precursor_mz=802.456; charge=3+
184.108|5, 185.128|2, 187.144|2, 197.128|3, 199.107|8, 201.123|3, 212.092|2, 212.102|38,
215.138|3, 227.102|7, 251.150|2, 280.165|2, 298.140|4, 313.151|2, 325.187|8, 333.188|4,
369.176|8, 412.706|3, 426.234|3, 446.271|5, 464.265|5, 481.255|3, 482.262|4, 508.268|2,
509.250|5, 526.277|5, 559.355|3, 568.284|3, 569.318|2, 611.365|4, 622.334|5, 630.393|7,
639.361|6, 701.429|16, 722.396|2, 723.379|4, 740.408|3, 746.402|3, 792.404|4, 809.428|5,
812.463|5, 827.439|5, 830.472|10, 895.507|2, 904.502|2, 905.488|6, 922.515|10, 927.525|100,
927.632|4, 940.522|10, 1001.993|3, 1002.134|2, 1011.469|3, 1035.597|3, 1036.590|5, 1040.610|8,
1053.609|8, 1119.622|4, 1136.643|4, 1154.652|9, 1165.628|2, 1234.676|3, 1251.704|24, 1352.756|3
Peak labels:
927.525 → y9
212.102 → internal PN
1251.704 → b11
701.429 → y7
922.515 → b8-H2O
940.522 → b8
830.472 → y8
1154.652 → b10
199.107 → internal TP
325.187 → internal PNL
1040.610 → y10
369.176 → internal PEAA
1053.609 → b9
630.393 → y6
227.102 → internal PE
639.361 → b5
809.428 → b7-H2O
464.265 → y9²⁺
827.439 → b7
622.334 → b5-NH3
526.277 → b4
812.463 → y8-H2O
446.271 → y4
509.250 → b4-NH3
1036.590 → b9-NH3
184.108 → internal PN-CO
298.140 → internal PEA
1136.643 → b10-H2O
482.262 → internal PEAAI
611.365 → a5
333.188 → y3
723.379 → b6-NH3
201.123 → internal SL
559.355 → y5
197.128 → internal LT-H2O
1234.676 → b11-NH3
740.408 → b6
215.138 → internal LT
426.234 → internal ITPN
1352.756 → y13
1035.597 → b9-H2O
569.318 → b10-NH3²⁺
722.396 → b6-H2O
251.150 → internal HL
313.151 → internal TPN
187.144 → internal LT-CO
508.268 → b4-H2O
185.128 → internal AI
Best match: QLFHLTSLITPNLPEAAILTGR
Certainty: 99%
Formula: C110H181N29O31
Theoretical neutral mass: 2404.3478 Da
Explained intensity: 89%
Bonds covered: 16 of 21
Source protein: hydroxymethylpyrimidine kinase (thiD, Q8KD78)
Protein positions: 129-150
Precursor neutral mass: 2404.346 Da

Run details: Sample organism: Chlorobaculum tepidum TLS. The sample: material: whole cell lysate; time: 20 hours post incubation. Proteolysis: trypsin. Ions fragmented via HCD.